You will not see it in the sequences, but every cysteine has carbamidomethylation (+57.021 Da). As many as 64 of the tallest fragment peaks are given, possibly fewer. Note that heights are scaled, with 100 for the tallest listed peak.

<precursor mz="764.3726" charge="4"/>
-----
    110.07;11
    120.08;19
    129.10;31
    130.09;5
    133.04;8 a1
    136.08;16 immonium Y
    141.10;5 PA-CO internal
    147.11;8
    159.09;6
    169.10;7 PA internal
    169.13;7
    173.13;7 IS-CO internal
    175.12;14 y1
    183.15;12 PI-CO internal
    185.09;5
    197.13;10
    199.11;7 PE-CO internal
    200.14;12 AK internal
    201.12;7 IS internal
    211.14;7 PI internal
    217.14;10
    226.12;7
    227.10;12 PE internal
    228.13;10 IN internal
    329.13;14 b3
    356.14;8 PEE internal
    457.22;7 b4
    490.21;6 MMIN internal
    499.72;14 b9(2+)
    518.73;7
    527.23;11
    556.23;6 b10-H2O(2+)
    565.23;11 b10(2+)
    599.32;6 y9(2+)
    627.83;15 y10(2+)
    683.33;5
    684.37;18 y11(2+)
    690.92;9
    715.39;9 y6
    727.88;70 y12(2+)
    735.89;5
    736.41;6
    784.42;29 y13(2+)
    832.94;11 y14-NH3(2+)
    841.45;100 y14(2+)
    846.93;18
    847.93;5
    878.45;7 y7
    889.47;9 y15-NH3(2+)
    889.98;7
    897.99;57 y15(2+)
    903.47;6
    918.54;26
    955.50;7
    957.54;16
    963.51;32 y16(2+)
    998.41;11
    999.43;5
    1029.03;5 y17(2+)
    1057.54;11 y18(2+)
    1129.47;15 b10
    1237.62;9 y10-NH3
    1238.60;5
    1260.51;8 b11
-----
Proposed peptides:
  CPAKPEEEGMMINISIGYRYPICLGR - near certain, 99%
Modifications: only the fixed ones
Formula: C132H212N36O39S4
Theoretical neutral mass: 3053.4595 Da
Matched intensity: 69%
Precursor neutral mass: 3053.461 Da

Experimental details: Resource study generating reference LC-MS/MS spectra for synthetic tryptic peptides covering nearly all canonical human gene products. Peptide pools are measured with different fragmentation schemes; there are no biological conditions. Conditions of this sample: run type: standard. The fragmentation method was HCD. Sample: chemically synthesised peptides.